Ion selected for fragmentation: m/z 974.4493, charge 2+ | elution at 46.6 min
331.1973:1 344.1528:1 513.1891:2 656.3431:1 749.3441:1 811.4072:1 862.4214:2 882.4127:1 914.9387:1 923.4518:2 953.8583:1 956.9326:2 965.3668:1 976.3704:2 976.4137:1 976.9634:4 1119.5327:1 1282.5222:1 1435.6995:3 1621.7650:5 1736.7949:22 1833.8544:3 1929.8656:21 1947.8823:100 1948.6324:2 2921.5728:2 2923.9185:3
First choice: NPDGEPKPWC(cam)FTTSPSK, probability 90%
Formula: C86H126N22O28S
Matched intensity: 72%
Backbone bonds with an ion: 5 of 16
Precursor neutral mass: 1946.884 Da
Stretches of unproven order: G4-E5, P6-S14, P15-K17
Fragment ions: {"331.1973": "y3", "1435.6995": "y12", "1621.7650": "y14", "1736.7949": "y15", "1833.8544": "y16", "513.1891": "b5", "1947.8823": "p"}

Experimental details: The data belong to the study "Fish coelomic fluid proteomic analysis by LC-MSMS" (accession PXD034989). Cleaved with trypsin. Instrument for these spectra: timsTOF Pro.